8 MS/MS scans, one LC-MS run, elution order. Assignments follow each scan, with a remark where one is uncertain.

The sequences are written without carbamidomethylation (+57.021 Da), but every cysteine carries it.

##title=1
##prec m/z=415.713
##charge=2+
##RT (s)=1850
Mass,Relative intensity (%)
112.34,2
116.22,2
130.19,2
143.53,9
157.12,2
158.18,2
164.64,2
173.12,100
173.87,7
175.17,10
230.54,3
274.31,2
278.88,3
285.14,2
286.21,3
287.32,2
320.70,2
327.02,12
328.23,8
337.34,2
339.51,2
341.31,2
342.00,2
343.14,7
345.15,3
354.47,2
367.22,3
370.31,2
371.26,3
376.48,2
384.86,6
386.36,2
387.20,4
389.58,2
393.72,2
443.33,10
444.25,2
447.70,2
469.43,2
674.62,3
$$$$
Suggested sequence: not identified

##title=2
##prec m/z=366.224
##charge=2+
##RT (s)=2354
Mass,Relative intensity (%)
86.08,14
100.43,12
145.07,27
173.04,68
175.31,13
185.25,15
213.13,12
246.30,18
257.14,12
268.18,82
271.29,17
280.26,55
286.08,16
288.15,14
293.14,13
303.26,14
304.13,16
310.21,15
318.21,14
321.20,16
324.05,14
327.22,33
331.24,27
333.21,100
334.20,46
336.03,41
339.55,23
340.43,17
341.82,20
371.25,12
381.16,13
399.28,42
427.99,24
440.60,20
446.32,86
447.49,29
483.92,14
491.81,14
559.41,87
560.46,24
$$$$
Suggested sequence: ATLLSAR (high)
Matched peaks:
mz,ion
86.08,imm. L/I
145.07,a2
173.04,b2
246.30,y2
268.18,b3-18
280.26,y5(2+)
286.08,b3
333.21,y3
399.28,b4
446.32,y4
447.49,y4 M+1
559.41,y5
560.46,y5 M+1

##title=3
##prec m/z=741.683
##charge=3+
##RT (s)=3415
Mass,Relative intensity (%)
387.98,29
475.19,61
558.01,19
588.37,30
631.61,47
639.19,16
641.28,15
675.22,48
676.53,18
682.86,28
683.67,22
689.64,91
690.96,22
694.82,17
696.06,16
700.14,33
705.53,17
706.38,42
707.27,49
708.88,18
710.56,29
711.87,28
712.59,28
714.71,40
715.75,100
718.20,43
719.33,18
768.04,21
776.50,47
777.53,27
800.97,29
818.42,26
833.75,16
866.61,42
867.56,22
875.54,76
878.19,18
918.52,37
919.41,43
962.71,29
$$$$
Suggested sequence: IRDCEDPNNFSVSTLSPSGK (fairly high)
Matched peaks:
mz,ion
475.19,y5
558.01,b9(2+)
588.37,y6
631.61,b10(2+)
675.22,b11(2+)
689.64,y7
718.20,y14(2+)
768.04,b13(2+)
776.50,y8
777.53,y8 M+1
818.42,b14(2+)
875.54,y9
918.52,b16(2+)
962.71,y10

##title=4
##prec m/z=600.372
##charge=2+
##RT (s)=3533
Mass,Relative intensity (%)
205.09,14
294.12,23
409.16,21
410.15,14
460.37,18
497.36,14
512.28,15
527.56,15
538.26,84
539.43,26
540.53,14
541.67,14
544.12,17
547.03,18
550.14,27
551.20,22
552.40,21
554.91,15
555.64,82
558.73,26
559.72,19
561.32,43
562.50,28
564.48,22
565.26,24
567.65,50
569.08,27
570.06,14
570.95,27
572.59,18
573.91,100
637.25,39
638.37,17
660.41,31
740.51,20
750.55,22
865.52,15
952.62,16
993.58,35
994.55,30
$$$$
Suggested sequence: REILVEVLTK (fairly high)
Matched peaks:
mz,ion
460.37,y4
512.28,b4
527.56,b9(2+)
740.51,b6
952.62,b8

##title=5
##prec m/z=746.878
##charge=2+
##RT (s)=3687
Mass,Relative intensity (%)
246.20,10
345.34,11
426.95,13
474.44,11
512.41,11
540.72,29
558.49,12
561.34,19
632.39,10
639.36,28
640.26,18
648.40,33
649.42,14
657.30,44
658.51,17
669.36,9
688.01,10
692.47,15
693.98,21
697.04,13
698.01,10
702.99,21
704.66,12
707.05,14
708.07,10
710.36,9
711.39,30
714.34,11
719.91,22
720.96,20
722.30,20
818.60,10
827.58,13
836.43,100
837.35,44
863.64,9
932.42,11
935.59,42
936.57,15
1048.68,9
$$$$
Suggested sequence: ESLDLVSTSSEVAR (high)
Matched peaks:
mz,ion
246.20,y2
345.34,y3
474.44,y4
561.34,y5
639.36,b6-18
648.40,y6
649.42,y6 M+1
657.30,b6
836.43,y8
837.35,y8 M+1
932.42,b9
935.59,y9
936.57,y9 M+1
1048.68,y10

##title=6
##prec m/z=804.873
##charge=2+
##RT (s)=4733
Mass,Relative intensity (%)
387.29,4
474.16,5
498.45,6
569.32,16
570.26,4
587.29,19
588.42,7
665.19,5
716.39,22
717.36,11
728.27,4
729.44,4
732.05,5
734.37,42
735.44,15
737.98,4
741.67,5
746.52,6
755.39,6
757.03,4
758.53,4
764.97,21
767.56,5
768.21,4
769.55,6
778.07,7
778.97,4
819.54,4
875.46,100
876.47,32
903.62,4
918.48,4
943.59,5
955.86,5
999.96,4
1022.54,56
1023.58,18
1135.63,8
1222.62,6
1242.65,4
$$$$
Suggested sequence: DSLASLFPSEEEER (fairly high)
Matched peaks:
mz,ion
387.29,b4
474.16,b5
569.32,b6-18
570.26,b6-18 M+1
587.29,b6
588.42,b6 M+1
716.39,b7-18
717.36,b7-18 M+1
734.37,b7
735.44,b7 M+1
875.46,y7
876.47,y7 M+1
918.48,b9
1022.54,y8
1023.58,y8 M+1
1135.63,y9
1222.62,y10

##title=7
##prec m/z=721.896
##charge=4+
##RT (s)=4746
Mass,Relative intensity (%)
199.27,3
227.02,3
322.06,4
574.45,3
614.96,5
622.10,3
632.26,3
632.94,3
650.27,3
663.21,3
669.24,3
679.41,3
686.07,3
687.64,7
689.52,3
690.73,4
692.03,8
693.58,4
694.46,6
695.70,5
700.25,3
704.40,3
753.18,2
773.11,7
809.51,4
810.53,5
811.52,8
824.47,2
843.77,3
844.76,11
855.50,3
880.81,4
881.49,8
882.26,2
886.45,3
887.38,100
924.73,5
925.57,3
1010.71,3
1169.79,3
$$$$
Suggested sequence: ILGATIENSRIVLQIDNARLAADDFR (high)
Matched peaks:
mz,ion
199.27,a2
227.02,b2
322.06,y2
632.26,y11(2+)
692.03,y18(3+)
694.46,y6
809.51,y14(2+)
811.52,b15(2+)
881.49,b9-18

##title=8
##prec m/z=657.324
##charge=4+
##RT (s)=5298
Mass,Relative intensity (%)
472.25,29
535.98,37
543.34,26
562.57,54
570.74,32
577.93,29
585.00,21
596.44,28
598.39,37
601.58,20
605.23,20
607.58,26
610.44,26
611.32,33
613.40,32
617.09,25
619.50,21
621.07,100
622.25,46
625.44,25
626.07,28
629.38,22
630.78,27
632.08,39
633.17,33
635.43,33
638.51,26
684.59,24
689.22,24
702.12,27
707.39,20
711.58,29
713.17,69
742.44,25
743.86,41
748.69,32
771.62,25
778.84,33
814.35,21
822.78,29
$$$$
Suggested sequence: QADVALLEETADEEEPELTASLPR (fairly high)
Matched peaks:
mz,ion
472.25,y4
543.34,y5
598.39,b6
711.58,b7
778.84,y14(2+)

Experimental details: The biological source of the sample is Homo sapiens. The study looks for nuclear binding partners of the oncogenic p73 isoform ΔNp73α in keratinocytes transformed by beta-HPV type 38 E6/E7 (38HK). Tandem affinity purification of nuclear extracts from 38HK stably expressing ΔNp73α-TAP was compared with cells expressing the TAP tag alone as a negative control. Experimental condition: strain: 38HK (HPV38 E6/E7-transformed keratinocytes); material: nuclear protein extract; extract: tandem affinity purification (IgG then calmodulin). The digest was prepared with trypsin. Peptides were fragmented with CID and the spectra were recorded on LTQ Orbitrap Elite. Fragment masses are of low resolution, good to about 0.5 m/z.